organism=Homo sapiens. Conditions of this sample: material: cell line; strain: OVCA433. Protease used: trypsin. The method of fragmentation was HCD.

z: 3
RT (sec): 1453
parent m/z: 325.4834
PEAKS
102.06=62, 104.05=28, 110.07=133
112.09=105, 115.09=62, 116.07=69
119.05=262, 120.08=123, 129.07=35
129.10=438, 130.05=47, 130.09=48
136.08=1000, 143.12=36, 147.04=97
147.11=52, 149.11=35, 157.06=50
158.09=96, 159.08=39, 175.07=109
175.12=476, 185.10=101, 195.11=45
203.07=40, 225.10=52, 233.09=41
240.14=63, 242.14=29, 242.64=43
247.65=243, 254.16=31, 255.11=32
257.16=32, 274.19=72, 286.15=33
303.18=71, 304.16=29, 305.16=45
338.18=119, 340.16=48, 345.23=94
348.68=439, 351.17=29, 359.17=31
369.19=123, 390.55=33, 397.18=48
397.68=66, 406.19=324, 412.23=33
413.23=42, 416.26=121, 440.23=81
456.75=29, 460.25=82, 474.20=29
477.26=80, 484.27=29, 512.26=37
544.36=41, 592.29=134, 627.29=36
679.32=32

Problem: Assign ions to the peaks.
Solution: 175.12 = y1+ +R; 338.18 = y2+ +Y; 247.65 = y3++ +R; 305.16 = y4++ +D; 348.68 = y5++ +S; 406.19 = y6++ +D; 158.09 = y1-NH3+; 477.26 = y3-NH3+; 592.29 = y4-NH3+; 679.32 = y5-NH3+; 340.16 = y5-NH3++; 397.18 = y6-H2O++; 397.68 = y6-NH3++; 175.07 = internal DS-CO; 203.07 = internal DS; 359.17 = internal SDR; 474.20 = internal DSDR; 112.09 = immonium R-NH3; 136.08 = immonium Y

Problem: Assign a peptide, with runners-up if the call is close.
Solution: YDSDRYR
Confidence: 99%

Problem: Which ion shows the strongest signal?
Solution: The m/z 136.08 peak is immonium Y, meaning the immonium ion of tyrosine.

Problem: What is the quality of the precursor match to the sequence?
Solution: Referenced to the computed m/z of 325.4824, the error is +3.1 ppm.